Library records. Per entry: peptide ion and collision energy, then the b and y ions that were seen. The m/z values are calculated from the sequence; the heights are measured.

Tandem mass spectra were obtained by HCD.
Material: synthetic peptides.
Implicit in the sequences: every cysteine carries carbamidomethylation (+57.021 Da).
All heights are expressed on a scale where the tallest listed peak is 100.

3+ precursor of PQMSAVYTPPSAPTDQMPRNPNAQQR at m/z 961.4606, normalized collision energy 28
175.119 2 y1
226.119 25 b2
357.159 12 b3
444.191 7 b4
515.228 12 b5
540.786 1 y9++
614.297 15 b6
670.336 13 y11++
713.369 1 y6
777.360 6 b7
778.373 2 y13++
826.900 2 y14++
827.412 3 y7
862.418 1 y15++
878.408 8 b8
905.934 2 y16++
954.461 7 y17++
1002.987 100 y18++
1053.511 34 y19++
1135.043 46 y20++
1184.577 15 y21++
1220.095 8 y22++
1263.611 10 y23++
1329.132 15 y24++
1339.665 3 y11

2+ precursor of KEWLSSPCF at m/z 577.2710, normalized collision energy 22
166.086 100 y1
326.117 11 y2
423.170 61 y3
444.224 6 b3
494.731 9 b8++
510.202 13 y4
557.308 26 b4
597.234 13 y5
644.340 23 b5
731.372 47 b6
828.425 9 b7
988.456 49 b8

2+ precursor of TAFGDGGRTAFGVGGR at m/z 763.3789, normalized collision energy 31
173.092 11 b2
175.119 9 y1
232.140 1 y2
289.162 7 y3
320.160 1 b3
388.230 2 y4
445.252 7 y5
460.757 1 y9++
489.267 1 y10++
492.209 1 b5
517.778 100 y11++
549.230 1 b6
575.292 3 y12++
592.320 6 y6
603.802 2 y13++
663.357 6 y7
677.337 4 y14++
712.855 3 y15++
762.353 4 b8
863.401 1 b9
934.438 1 b10
1034.549 1 y11
1081.506 2 b11
1138.528 2 b12
1206.597 1 y13
1237.596 3 b13
1294.617 2 b14
1351.639 3 b15
1353.666 1 y14

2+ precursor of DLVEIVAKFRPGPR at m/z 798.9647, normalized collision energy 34
175.119 100 y1
229.118 37 b2
328.187 25 b3
426.246 30 y4
457.229 31 b4
464.777 7 y8++
570.313 16 b5
570.854 28 y10++
635.375 12 y11++
684.909 12 y12++
741.451 46 y13++
928.548 11 y8
1027.616 8 y9
1171.683 7 b10
1269.743 6 y11

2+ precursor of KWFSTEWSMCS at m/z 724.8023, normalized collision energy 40
106.050 14 y1
266.081 100 y2
315.182 15 b2
397.121 4 y3
462.250 11 b3
549.282 5 b4
650.330 6 b5
779.372 13 b6
965.452 3 b7
1052.484 6 b8